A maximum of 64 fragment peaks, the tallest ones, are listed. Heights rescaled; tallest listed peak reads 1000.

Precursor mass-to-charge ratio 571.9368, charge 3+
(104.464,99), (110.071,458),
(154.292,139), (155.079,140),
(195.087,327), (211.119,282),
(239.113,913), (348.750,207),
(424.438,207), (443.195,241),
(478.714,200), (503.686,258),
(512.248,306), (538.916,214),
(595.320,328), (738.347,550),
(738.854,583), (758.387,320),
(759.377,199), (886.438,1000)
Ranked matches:
- THYSTTHGAYYSGLR: 90%
Modifications: none
Chemical formula: C76H108N22O24
Theoretical neutral mass: 1712.7907 Da
Mass error: -1.2 ppm
Backbone bonds with an ion: 6 of 14
Precursor neutral mass: 1712.789 Da
Residues the ladder does not order: T1-H2, Y3-T6, Y11-R15
Fragment ions:
ion	m/z
immonium H	110.071
int. HG	195.087
a2	211.119
b2	239.113
b8(2+)	443.195
b9(2+)	478.714
y9(2+)	512.248
y5	595.320
y13(2+)	738.347
y13(2+) iso1	738.854
y6	758.387
y8	886.438

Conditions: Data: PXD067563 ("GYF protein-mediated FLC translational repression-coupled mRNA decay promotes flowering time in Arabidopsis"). Organism(s): Arabidopsis thaliana. Experimental condition: material: seedlings; time: 1 week old; genotype: gyf-1 complemented with pGYF1-GYF1-GFP; treatment: GFP-Trap pull-down; extract: GFP-Trap immunoprecipitate, on-bead digest. Protease for the digest: trypsin. Spectra were recorded on Orbitrap Eclipse using HCD fragmentation.